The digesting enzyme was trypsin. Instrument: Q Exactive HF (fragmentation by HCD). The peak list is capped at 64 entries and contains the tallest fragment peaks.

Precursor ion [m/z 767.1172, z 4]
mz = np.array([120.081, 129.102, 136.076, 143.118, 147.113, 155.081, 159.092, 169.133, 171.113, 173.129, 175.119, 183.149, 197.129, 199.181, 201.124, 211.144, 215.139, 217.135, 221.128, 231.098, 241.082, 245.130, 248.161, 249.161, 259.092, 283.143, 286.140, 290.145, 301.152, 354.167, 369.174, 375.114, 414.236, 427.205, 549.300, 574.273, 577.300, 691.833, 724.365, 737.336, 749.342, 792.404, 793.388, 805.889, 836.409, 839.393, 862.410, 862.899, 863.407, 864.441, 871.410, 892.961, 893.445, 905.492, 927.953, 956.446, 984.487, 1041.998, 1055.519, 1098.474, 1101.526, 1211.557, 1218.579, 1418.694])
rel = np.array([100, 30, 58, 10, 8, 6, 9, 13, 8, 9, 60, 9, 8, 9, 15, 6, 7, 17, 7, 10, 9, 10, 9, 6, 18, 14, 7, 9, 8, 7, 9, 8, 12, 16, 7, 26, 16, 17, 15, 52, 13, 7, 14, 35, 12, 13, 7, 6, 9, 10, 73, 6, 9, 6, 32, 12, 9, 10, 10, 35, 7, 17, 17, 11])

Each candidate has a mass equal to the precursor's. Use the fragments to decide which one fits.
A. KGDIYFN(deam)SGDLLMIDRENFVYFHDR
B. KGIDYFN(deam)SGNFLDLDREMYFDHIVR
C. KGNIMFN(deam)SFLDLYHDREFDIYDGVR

A
The b and y ions that match come to 21 for A, 7 for B and 3 for C.

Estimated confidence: 98%
Peak labels: {"120.081": "imm F", "136.076": "imm Y", "175.119": "y1", "217.135": "internal LM-28", "245.130": "internal LM", "283.143": "b3-18", "286.140": "internal GDI", "290.145": "y2", "301.152": "b3", "369.174": "y5(2+)", "375.114": "internal N(deam)SGD", "414.236": "b4", "427.205": "y3", "549.300": "a5", "574.273": "y4", "577.300": "b5", "691.833": "y10(2+)", "724.365": "b6", "737.336": "y5", "749.342": "y11(2+)", "805.889": "y12(2+)", "836.409": "y6", "839.393": "b7", "862.410": "y13-18(2+)", "862.899": "y13-17(2+)", "863.407": "y13-17(2+) isotope", "871.410": "y13(2+)", "927.953": "y14(2+)", "984.487": "y15(2+)", "1041.998": "b18(2+)", "1098.474": "b10", "1211.557": "b11"}